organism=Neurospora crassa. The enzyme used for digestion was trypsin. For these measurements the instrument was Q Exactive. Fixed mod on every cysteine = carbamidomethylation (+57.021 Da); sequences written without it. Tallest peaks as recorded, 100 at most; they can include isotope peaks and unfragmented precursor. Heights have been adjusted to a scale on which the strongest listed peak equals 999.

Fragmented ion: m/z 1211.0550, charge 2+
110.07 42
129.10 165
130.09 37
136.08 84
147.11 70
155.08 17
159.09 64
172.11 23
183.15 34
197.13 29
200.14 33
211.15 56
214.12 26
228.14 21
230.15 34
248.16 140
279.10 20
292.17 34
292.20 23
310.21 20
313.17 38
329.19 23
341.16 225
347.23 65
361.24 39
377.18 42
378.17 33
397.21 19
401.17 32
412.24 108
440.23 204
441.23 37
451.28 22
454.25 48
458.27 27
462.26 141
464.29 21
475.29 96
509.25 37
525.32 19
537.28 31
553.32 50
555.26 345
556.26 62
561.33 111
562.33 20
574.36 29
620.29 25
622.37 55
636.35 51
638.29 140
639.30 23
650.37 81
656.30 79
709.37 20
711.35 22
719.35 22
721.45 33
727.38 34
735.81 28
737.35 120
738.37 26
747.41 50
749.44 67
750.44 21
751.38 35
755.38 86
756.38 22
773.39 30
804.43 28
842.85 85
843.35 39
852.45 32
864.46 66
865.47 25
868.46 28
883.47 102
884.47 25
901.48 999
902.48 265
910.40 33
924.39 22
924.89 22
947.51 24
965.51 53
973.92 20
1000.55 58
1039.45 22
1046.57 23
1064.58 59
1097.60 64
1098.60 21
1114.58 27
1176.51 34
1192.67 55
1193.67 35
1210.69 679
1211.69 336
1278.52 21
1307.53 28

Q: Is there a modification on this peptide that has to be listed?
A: No, none to report.

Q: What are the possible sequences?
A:
1. YKDECTIEHMYVDYVNITK 0.99

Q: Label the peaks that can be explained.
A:
m/z 110.07: Imm-H
m/z 129.10: y1-H2O
m/z 130.09: y1-NH3
m/z 136.08: Imm-Y
m/z 147.11: y1
m/z 230.15: y2-H2O
m/z 248.16: y2
m/z 292.17: b2
m/z 361.24: y3
m/z 458.27: y4-NH3
m/z 475.29: y4
m/z 574.36: y5
m/z 735.81: b11²⁺
m/z 842.85: b13²⁺
m/z 843.35: b13²⁺ isotope
m/z 852.45: y7
m/z 910.40: b7
m/z 924.39: b14²⁺
m/z 924.89: b14²⁺ isotope
m/z 973.92: b15²⁺
m/z 1039.45: b8
m/z 1114.58: y9
m/z 1176.51: b9
m/z 1307.53: b10

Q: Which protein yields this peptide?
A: Pyruvate kinase (ace-8, Q7RVA8), residues 130 to 148.

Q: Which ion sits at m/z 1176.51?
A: m/z 1176.51 represents b9, namely the first 9 residues (YKDECTIEH), charge 1+.

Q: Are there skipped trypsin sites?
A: 1, C-terminal to K2.